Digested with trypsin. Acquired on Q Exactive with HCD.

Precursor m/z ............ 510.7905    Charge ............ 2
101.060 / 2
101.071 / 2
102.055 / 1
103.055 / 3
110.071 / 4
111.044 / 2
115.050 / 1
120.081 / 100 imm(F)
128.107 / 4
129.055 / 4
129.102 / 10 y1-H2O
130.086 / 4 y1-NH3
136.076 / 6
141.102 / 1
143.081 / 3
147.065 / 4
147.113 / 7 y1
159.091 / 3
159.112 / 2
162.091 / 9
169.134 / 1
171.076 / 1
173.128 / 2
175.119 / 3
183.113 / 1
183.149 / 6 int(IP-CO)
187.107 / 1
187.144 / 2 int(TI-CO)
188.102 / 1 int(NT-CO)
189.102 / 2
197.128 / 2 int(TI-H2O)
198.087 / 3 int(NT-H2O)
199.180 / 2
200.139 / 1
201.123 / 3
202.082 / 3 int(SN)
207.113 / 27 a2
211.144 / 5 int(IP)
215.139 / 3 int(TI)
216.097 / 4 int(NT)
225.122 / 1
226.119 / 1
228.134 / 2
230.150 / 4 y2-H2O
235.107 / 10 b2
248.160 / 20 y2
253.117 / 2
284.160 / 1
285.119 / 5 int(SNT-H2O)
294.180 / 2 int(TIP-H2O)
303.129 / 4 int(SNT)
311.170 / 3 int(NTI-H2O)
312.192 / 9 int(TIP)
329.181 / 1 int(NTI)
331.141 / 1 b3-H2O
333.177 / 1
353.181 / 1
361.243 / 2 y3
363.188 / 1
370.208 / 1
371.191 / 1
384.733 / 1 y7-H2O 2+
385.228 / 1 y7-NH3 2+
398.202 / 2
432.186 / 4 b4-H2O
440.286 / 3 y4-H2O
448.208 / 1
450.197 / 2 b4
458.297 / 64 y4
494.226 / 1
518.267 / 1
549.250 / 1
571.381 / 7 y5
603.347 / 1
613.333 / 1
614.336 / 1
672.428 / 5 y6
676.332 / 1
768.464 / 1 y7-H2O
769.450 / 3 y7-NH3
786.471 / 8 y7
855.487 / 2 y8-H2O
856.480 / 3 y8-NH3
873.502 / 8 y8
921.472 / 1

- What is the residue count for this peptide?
  9 amino acid residues.

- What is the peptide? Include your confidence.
  FSNTIPITK (0.99)